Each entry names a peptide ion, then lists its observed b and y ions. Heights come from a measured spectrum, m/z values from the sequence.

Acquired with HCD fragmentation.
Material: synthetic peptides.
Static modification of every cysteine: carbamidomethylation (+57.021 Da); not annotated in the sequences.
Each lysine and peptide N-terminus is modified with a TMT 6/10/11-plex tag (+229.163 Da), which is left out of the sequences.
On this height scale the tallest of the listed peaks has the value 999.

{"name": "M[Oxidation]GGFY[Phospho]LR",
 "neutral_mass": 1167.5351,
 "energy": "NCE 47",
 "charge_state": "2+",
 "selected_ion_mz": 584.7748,
 "mz": [175.119,288.203,377.206,491.249,531.233,638.317,678.301,735.323,792.344],
 "h": [999,120,30,40,80,80,60,240,529],
 "label": ["y1+","y2+","b1+","b3+","y3+","b4+","y4+","y5+","y6+"]}

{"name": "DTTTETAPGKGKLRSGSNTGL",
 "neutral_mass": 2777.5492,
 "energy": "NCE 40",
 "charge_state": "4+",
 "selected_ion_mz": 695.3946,
 "mz": [132.102,189.123,345.197,446.245,547.292,610.704,625.698,634.383,648.340,668.065,763.444,777.383,812.127,830.469,867.025,878.430,883.159,915.552,949.468,951.070,1001.594,1116.639],
 "h": [460,430,949,370,599,539,70,180,779,230,70,889,180,220,150,470,110,999,200,170,160,100],
 "label": ["y1+","y2+","b1+","b2+","b3+","y14+++","b12+++","y15+++","b4+","y16+++","b16+++","b5+","y20+++","b18+++","y13++","b6+","b20+++","y14++","b7+","y15++","y16++","y18++"]}

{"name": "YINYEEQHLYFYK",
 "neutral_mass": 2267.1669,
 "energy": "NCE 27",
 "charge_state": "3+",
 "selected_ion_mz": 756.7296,
 "mz": [376.276,393.234,506.318,539.339,550.311,614.340,620.361,653.817,678.861,686.407,710.359,783.424,791.891,849.471,865.425,881.936,912.466,938.478,946.956,962.555,1041.509,1099.614,1169.568],
 "h": [150,20,30,270,170,40,50,999,30,450,689,70,310,829,110,20,110,20,30,240,100,40,250],
 "label": ["y1+","b1+","b2+","y2+","y6++","y7++","b3+","b8++","y8++","y3+","b9++","b4+","b10++","y4+","b11++","y11++","b5+","y12++","b12++","y5+","b6+","y6+","b7+"]}

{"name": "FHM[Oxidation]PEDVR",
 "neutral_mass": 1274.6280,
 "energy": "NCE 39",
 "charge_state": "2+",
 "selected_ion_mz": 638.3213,
 "mz": [175.119,274.187,377.239,389.214,501.731,514.298,615.310,661.333,1002.455],
 "h": [150,999,140,30,20,140,60,30,30],
 "label": ["y1+","y2+","b1+","y3+","b6++","b2+","y5+","b3+","b6+"]}

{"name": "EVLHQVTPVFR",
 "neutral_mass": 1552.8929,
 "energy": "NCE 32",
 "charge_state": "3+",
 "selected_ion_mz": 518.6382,
 "mz": [175.119,259.658,310.182,322.187,354.716,359.213,418.745,421.256,458.281,468.279,492.275,567.329,571.365,616.864,619.356,690.398,708.424,718.425,836.483,846.483,983.542],
 "h": [160,60,20,30,300,70,639,20,300,110,70,20,999,20,559,30,460,649,20,430,30],
 "label": ["y1+","y4++","y5++","y2+","b4++","b1+","b5++","y3+","b2+","b6++","y8++","b8++","b3+","b9++","y5+","b10++","b4+","y6+","b5+","y7+","y8+"]}

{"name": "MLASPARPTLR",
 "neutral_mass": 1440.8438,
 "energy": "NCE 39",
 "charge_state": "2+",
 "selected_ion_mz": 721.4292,
 "mz": [175.119,361.211,474.295,478.781,486.303,545.332,632.364,634.373,800.454,810.494,897.526,956.555,968.564,1081.648],
 "h": [959,999,649,220,440,470,619,140,110,100,160,90,100,100],
 "label": ["y1+","b1+","b2+","b7++","y4+","b3+","b4+","b10++","b6+","y7+","y8+","b7+","y9+","y10+"]}

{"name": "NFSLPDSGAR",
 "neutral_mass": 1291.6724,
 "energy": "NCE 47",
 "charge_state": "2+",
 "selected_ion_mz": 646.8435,
 "mz": [175.119,246.156,303.178,344.213,390.210,491.282,505.237,578.314,602.289,691.398,715.373,802.405,903.477,949.474],
 "h": [609,40,80,509,999,260,20,380,80,100,20,20,20,10],
 "label": ["y1+","y2+","y3+","b1+","y4+","b2+","y5+","b3+","y6+","b4+","y7+","y8+","b6+","y9+"]}

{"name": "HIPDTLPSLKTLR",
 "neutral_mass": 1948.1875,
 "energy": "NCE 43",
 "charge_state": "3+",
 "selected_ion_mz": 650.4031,
 "mz": [175.119,184.118,288.203,346.700,367.229,389.251,397.224,430.300,480.313,522.342,578.884,692.393,735.448,746.509,791.990,793.441,859.593,906.525,946.625,1043.677,1156.761,1257.809,1469.889],
 "h": [220,30,30,90,999,30,20,10,490,180,30,110,80,20,10,30,10,10,30,180,10,30,50],
 "label": ["y1+","b1++","y2+","b4++","b1+","y3+","b5++","y5++","b2+","y7++","y8++","b4+","y11++","y4+","y12++","b5+","y5+","b6+","y6+","y7+","y8+","y9+","y11+"]}

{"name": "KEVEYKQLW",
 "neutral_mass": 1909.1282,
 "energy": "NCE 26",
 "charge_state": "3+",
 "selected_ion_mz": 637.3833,
 "mz": [205.097,294.218,318.181,358.739,408.273,472.794,554.326,732.955,796.984,803.498,815.539,853.526,966.561,1095.604,1194.672,1323.715],
 "h": [200,133,133,732,400,999,200,533,533,200,67,333,400,333,200,133],
 "label": ["y1+","b1++","y2+","b2++","b3++","b4++","b5++","b6++","b7++","y4+","b3+","b8++","y5+","y6+","y7+","y8+"]}

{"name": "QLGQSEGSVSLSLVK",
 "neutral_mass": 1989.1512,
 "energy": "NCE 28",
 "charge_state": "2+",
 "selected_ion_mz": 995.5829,
 "mz": [358.229,376.276,471.313,475.344,528.334,588.428,656.393,675.460,743.425,788.544,816.972,872.468,875.576,929.489,974.645,1016.521,1061.677,1115.589,1118.698,1202.621,1247.741,1315.706,1334.773,1402.738,1462.831,1515.822,1519.853,1614.890,1632.937],
 "h": [659,999,450,330,170,160,280,300,120,100,40,260,260,60,70,100,40,120,160,50,40,50,90,30,20,30,70,50,50],
 "label": ["b1+","y1+","b2+","y2+","b3+","y3+","b4+","y4+","b5+","y5+","y14++","b6+","y6+","b7+","y7+","b8+","y8+","b9+","y9+","b10+","y10+","b11+","y11+","b12+","y12+","b13+","y13+","b14+","y14+"]}

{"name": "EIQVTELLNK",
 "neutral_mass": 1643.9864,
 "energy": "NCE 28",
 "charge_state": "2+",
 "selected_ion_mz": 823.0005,
 "mz": [359.213,376.276,472.297,490.319,600.355,603.403,699.424,716.487,800.472,845.529,929.514,946.577,1042.598,1045.646,1155.682,1173.704,1269.725,1286.788],
 "h": [999,569,859,719,809,470,619,410,350,260,430,679,350,320,300,310,140,240],
 "label": ["b1+","y1+","b2+","y2+","b3+","y3+","b4+","y4+","b5+","y5+","b6+","y6+","b7+","y7+","b8+","y8+","b9+","y9+"]}

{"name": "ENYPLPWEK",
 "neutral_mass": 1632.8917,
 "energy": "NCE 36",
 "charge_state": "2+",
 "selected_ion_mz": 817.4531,
 "mz": [359.213,376.276,394.729,473.256,505.318,636.319,691.398,733.372,788.450,846.456,901.534,998.587,1129.588,1161.651,1258.631,1275.693],
 "h": [200,350,30,390,180,509,70,150,999,430,80,460,30,80,40,60],
 "label": ["b1+","y1+","y4++","b2+","y2+","b3+","y3+","b4+","y4+","b5+","y5+","y6+","b7+","y7+","b8+","y8+"]}

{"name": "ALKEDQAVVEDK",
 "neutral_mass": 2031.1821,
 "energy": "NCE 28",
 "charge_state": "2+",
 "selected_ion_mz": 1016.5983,
 "mz": [301.207,376.276,414.291,491.303,620.345,657.395,706.929,719.414,771.549,809.956,818.482,828.964,866.498,889.519,900.592,1017.578,1132.605,1143.677,1214.714,1261.647,1313.783,1412.851,1541.894,1656.921],
 "h": [80,999,70,210,170,40,60,160,60,60,60,180,160,90,100,639,70,40,60,40,100,80,50,150],
 "label": ["b1+","y1+","b2+","y2+","y3+","b8++","b9++","y4+","b3+","y10++","y5+","b11++","y11++","y6+","b4+","y7+","y8+","b6+","b7+","y9+","b8+","b9+","b10+","b11+"]}